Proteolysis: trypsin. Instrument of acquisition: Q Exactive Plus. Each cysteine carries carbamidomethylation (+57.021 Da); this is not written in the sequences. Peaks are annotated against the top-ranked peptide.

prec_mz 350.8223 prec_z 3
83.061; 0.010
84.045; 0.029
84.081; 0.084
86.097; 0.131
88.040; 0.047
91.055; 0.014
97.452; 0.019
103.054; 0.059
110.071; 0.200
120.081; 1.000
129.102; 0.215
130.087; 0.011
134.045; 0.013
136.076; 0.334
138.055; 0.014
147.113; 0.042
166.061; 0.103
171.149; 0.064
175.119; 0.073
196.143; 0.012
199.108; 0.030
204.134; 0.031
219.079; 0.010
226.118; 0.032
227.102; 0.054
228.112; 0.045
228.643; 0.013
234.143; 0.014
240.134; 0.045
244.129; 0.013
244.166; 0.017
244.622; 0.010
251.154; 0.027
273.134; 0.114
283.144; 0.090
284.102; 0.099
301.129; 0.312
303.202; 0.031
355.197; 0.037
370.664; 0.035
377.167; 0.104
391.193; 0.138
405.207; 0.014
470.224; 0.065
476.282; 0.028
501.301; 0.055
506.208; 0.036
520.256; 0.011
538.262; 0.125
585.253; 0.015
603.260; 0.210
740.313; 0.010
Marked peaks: 134.05 = y1 +D | 377.17 = y3 +KD | 506.21 = y4 +E | 603.26 = y5 +P | 740.31 = y6 +H | 370.66 = y6(2+) | 585.25 = y5-H2O | 283.14 = a2 | 199.11 = int. PE-CO | 227.10 = int. PE | 244.13 = int. KD | 273.13 = int. YH-CO | 301.13 = int. YH | 355.20 = int. PEK | 470.22 = int. PEKD | 84.05 = immonium E-H2O | 84.08 = immonium K-NH3 | 88.04 = immonium D | 110.07 = immonium H | 120.08 = immonium F | 136.08 = immonium Y
Likeliest peptide: FYHPEKDD
Certainty: 0.85
Could also be: none close
PTMs: none
Elemental formula: C48H63N11O16
Precursor error: -0.3 ppm
Share of listed intensity explained: 65%
Bond coverage: 5 of 7
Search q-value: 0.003
Peptide ends: one end was not made by the enzyme